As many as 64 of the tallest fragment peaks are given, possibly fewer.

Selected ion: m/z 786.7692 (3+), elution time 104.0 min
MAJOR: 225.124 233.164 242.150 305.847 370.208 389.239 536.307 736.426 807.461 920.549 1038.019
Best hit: LQQLEDKLNNELLAK[+72.0211]FLEK
Reliability: 40%
Other possibilities: something else, probability 60%
Fragment annotation:
m/z 807.461: y6
m/z 242.150: b2
m/z 536.307: y4
m/z 736.426: y5
m/z 920.549: y7
m/z 225.124: b2-NH3
m/z 370.208: b3
m/z 389.239: y3

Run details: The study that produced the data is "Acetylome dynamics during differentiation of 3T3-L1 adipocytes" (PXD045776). Sample origin: Mus musculus. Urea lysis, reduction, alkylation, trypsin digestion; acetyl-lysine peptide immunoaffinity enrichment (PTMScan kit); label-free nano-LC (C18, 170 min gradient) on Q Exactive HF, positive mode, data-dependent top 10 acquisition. Sample conditions: strain: 3T3-L1; material: differentiating adipocyte cells; extract: acetyl-lysine peptide immunoaffinity enrichment. Proteolysis: trypsin. Instrument = Q Exactive HF.